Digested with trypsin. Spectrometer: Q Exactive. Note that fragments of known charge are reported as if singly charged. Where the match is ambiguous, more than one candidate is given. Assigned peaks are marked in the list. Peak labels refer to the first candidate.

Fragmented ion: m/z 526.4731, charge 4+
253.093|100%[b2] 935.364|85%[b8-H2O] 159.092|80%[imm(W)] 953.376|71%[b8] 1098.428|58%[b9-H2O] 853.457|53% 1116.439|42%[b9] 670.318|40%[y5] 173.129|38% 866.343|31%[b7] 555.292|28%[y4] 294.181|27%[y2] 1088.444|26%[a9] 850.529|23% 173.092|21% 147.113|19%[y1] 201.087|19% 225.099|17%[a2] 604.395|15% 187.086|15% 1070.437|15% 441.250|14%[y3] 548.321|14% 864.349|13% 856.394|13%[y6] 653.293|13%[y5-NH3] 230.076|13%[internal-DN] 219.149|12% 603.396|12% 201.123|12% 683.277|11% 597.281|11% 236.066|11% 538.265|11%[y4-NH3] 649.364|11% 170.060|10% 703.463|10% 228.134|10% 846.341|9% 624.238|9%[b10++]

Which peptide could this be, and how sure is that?
DHPESYHSYMWDNFFK (confident)

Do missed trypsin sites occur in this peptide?
Missed sites: 0.

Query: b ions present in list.
b2, b7, b8, b9 and b10.

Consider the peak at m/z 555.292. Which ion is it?
At m/z 555.292: y4, corresponding to the last 4 residues (NFFK), charge 1+.